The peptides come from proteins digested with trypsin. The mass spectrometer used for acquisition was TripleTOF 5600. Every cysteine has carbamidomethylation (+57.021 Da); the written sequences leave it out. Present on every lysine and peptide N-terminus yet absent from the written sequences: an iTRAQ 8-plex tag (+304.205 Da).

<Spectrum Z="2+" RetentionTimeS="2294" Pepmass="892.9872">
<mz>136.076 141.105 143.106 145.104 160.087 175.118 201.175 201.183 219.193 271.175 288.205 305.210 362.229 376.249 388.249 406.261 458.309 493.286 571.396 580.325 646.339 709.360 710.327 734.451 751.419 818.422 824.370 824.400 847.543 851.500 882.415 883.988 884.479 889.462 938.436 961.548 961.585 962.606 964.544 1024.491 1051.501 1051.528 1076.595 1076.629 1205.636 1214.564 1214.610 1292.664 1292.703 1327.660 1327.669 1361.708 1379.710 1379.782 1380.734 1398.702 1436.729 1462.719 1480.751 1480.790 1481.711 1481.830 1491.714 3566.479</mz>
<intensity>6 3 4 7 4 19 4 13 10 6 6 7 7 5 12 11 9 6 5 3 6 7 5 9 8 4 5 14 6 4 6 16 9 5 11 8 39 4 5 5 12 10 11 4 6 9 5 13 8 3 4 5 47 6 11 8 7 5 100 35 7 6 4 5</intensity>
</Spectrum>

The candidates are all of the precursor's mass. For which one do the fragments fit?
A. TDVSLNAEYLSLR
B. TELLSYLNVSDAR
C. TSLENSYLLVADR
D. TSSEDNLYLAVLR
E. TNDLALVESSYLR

Choose D, TSSEDNLYLAVLR.

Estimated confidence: confident, 99%
Ion assignments:
* 1480.751 = b11-NH3
* 1379.710 = y12
* 961.585 = y8
* 175.118 = y1
* 883.988 = parent-H2O++
* 824.400 = b5
* 406.261 = b1
* 1076.595 = y9
* 938.436 = b6
* 1051.528 = b7
* 884.479 = parent-NH3++
* 734.451 = y6
* 458.309 = y4
* 1214.564 = b8
* 1292.703 = y11
* 1398.702 = b10
* 305.210 = intact tag
* 709.360 = b4
* 288.205 = y2
* 1205.636 = y10
* 847.543 = y7
* 136.076 = immonium Y
* 271.175 = y2-NH3
* 493.286 = b2
* 571.396 = y5
* 1361.708 = y12-H2O
* 1327.669 = b9
* 580.325 = b3